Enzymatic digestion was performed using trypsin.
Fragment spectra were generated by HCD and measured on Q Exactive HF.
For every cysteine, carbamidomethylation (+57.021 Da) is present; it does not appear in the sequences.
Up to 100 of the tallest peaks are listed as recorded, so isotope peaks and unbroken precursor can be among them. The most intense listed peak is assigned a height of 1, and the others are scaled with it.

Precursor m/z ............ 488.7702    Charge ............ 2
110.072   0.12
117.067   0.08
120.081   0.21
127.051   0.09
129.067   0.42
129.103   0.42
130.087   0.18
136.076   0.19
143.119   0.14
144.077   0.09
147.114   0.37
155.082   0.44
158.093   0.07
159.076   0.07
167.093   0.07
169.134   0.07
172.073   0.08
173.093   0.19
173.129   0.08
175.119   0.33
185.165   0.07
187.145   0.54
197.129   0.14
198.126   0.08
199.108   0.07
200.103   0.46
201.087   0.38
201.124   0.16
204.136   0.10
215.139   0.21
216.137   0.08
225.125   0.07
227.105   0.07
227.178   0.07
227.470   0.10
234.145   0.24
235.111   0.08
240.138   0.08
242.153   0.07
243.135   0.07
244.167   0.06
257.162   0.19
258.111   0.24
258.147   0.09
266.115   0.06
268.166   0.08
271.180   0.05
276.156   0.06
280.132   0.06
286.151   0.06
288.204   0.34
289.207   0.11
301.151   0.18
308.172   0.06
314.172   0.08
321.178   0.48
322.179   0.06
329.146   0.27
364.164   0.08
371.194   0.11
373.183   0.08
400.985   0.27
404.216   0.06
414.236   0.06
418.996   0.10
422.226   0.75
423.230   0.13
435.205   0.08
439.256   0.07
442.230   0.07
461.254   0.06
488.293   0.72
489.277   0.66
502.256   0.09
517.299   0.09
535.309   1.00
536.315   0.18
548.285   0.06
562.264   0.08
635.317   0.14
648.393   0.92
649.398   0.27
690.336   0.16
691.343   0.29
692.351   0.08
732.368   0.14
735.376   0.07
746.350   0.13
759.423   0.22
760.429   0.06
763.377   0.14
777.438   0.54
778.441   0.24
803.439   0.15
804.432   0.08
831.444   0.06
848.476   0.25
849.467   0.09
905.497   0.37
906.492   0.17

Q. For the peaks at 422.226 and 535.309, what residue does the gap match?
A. The observed gap, 113.083, agrees with the residue mass of leucine or isoleucine (L/I), 113.084.

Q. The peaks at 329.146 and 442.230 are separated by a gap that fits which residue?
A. The gap is 113.084, which matches leucine or isoleucine (L/I), residue mass 113.084.

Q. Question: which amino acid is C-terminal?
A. K = lysine.

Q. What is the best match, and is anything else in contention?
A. AGAEILTSSK
Confidence: 99%

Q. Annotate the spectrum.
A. b2 = 129.07 | y1-H2O = 129.10 | y1-NH3 = 130.09 | y1 = 147.11 | int AE-CO = 173.09 | int LT-CO = 187.15 | int LT-H2O = 197.13 | b3 = 200.10 | int AE = 201.09 | int LT = 215.14 | y2-H2O = 216.14 | int EI-H2O = 225.13 | int IL = 227.18 | y2 = 234.15 | int EI = 243.14 | int GAE = 258.11 | a4 = 301.15 | int AEI = 314.17 | y3 = 321.18 | y3+i = 322.18 | b4 = 329.15 | int GAEI = 371.19 | y4-H2O = 404.22 | a5 = 414.24 | y4 = 422.23 | y4+i = 423.23 | b5 = 442.23 | y5-H2O = 517.30 | y5 = 535.31 | y5+i = 536.32 | y6 = 648.39 | y6+i = 649.40 | y7-H2O = 759.42 | y7-H2O+i = 760.43 | y7 = 777.44 | y7+i = 778.44 | y8-NH3 = 831.44 | y8 = 848.48 | y9 = 905.50 | y9+i = 906.49

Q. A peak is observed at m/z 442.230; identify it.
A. Peak at m/z 442.230, assigned b5: the first 5 residues (AGAEI), charge 1+.